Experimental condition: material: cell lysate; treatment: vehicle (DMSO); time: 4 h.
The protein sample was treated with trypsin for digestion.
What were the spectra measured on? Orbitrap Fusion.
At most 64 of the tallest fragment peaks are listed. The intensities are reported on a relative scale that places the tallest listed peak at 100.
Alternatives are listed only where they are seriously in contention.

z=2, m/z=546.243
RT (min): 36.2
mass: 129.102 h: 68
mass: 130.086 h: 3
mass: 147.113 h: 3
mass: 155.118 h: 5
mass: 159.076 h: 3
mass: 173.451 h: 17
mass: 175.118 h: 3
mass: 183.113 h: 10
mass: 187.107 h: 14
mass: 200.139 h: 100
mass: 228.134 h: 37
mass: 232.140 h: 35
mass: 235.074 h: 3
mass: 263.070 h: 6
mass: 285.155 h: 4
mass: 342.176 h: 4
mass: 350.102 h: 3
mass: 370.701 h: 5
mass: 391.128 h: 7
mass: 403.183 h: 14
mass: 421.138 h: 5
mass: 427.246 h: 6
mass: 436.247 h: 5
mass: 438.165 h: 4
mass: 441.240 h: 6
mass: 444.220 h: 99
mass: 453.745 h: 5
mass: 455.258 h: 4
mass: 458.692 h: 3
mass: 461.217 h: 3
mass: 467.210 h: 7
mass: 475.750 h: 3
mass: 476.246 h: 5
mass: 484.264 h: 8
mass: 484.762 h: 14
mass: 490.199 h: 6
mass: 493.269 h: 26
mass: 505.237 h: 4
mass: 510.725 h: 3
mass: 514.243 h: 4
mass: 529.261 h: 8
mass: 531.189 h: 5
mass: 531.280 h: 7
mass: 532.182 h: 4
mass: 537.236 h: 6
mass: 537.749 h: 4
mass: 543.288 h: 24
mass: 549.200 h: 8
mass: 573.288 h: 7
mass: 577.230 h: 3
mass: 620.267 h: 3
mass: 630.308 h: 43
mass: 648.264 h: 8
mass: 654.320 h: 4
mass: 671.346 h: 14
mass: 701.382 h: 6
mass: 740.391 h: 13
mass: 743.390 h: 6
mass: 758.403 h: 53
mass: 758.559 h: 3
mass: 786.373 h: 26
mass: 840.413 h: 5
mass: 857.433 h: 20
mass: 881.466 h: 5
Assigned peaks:
- 175.12: y1
- 232.14: y2
- 444.22: y4
- 543.29: y5
- 671.35: y6
- 786.37: y7
- 467.21: y8(2+)
- 510.73: y9(2+)
- 159.08: b2
- 421.14: b4
- 549.20: b5
- 648.26: b6
- 654.32: y6-NH3
- 458.69: y8-NH3(2+)
- 531.19: b5-H2O
- 620.27: a6
- 514.24: precursor-CH4SO(2+)
- 537.24: precursor-H2O(2+)
- 350.10: internal SM(+15.99)D
- 391.13: internal M(+15.99)DQ
- 490.20: internal M(+15.99)DQV
Match: ASM(+15.99)DQVPDGR
Confidence in the match: high
Competing matches: none
Chemical formula: C42H70N14O18S
Matched intensity: 32%
Bonds covered: 8 of 9
Species: Enterocloster citroniae
Measured neutral mass: 1090.471 Da
Order not shown by the fragments: P7-D8